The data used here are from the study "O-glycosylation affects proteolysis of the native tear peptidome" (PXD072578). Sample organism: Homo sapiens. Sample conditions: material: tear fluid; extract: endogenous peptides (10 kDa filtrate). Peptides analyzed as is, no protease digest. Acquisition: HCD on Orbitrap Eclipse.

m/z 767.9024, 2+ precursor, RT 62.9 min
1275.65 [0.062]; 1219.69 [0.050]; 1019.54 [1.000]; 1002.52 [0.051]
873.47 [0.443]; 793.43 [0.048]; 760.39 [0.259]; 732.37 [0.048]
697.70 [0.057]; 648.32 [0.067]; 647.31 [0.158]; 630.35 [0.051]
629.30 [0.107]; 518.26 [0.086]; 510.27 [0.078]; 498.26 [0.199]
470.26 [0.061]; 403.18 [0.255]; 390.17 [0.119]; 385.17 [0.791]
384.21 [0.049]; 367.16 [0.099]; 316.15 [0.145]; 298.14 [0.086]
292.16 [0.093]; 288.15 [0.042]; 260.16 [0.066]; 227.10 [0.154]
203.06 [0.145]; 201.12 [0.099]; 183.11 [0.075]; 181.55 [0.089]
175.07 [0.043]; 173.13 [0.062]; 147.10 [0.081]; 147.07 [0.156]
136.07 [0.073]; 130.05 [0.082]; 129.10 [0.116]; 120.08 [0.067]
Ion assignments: y8 (1019.54), b4-H2O (385.17), b4 (403.18), b5-H2O (498.26), y1 (147.07), internal PE (227.10), b2 (203.06), b3 (316.15), internal PEY (390.17), internal IS (201.12), internal YK (292.16), internal PEYK (518.26), b3-H2O (298.14), y1-NH3 (130.05), y8²⁺ (510.27), internal IS-H2O (183.11), immonium Y (136.07), y2 (260.16), b11 (1275.65), internal IS-CO (173.13), y8-NH3 (1002.52), y6 (793.43), a2 (175.07), a3 (288.15)
Assignment: SDISIPEYKELLQ, probability 99%
PTMs: none | Chemical formula: C69H111N15O24 | Error: -1.6 ppm | Matched intensity: 69% | Backbone bonds with an ion: 7 of 12 | Organism: Homo sapiens